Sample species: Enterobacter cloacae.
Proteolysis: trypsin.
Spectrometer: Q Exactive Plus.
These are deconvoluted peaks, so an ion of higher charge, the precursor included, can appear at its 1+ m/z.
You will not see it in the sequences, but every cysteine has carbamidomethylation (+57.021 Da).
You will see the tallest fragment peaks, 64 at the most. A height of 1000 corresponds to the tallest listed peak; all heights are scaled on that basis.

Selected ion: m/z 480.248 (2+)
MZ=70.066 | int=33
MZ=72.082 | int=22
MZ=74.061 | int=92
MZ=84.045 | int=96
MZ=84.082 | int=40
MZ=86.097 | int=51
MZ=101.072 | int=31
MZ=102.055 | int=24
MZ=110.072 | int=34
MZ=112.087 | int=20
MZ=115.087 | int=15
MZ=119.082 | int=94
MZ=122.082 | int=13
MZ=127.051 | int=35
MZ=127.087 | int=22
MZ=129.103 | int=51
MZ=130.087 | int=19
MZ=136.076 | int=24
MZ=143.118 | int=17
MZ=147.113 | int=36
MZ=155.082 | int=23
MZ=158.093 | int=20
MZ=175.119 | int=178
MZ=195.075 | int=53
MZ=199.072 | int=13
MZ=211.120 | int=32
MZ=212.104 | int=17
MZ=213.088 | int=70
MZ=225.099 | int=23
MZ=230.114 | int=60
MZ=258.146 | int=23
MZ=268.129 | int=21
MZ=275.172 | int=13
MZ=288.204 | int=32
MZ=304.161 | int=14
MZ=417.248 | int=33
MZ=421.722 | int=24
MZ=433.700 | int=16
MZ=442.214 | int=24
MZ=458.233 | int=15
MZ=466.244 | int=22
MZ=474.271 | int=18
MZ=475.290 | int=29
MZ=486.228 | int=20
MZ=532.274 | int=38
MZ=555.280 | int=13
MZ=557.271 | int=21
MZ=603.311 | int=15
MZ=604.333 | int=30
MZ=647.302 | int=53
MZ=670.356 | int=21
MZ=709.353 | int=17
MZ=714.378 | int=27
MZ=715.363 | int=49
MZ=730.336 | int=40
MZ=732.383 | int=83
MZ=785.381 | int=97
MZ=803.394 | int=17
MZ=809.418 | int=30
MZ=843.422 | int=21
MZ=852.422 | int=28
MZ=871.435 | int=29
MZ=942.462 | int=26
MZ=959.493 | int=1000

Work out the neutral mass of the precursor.
958.481 Da, from (m/z − 1.00728) × 2.

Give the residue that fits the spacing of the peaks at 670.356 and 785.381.
It works out to 115.025, which fits aspartate (D) (residue mass 115.027).

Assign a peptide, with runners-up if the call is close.
AREEALDR
Match confidence: high, 98%
Other possibilities: none close

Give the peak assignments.
959.493 = precursor | 175.119 = y(1) | 785.381 = b(7) | 84.045 = immonium E-H2O | 86.097 = immonium L/I | 211.120 = b(2)-NH3 | 871.435 = y(7)-NH3 | 102.055 = immonium E | 557.271 = b(5) | 670.356 = b(6) | 112.087 = immonium R-NH3 | 158.093 = y(1)-NH3 | 486.228 = b(4) | 474.271 = y(4) | 603.311 = y(5)